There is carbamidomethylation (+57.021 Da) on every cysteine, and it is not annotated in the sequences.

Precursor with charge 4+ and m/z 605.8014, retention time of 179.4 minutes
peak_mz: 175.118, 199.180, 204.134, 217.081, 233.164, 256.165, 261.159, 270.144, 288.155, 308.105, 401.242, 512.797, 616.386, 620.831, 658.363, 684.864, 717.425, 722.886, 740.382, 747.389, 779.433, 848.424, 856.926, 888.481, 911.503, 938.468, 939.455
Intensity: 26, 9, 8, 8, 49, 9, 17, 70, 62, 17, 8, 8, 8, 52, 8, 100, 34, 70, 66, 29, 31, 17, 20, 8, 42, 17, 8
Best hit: SSIIFCSEQGASELGHTASVLAR
Reliability: good, 90%
Molecular formula: C102H166N30O36S; Precursor mass error: -1.5 ppm; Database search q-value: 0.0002; Measured neutral mass: 2419.176 Da
Peak annotations: y1+ = 175.118 | SE internal = 217.081 | IF-CO internal = 233.164 | IF internal = 261.159 | b3-H2O+ = 270.144 | b3+ = 288.155 | FC internal = 308.105 | b4+ = 401.242 | y10++ = 512.797 | y6+ = 616.386 | y12++ = 620.831 | y14++ = 684.864 | y7+ = 717.425 | y15-NH3++ = 740.382 | y17-NH3++ = 848.424 | y17++ = 856.926 | y9+ = 911.503

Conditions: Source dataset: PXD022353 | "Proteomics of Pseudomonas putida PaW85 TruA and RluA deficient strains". In terms of species, the sample is from Pseudomonas putida KT2440. Sample conditions: strain: PaW85 (KT2440 isogenic); material: whole cells; genotype: wild type; medium: M9 glucose + casamino acids; time: mid-log phase. For digestion, trypsin was used. Tandem mass spectra were obtained on LTQ Orbitrap XL.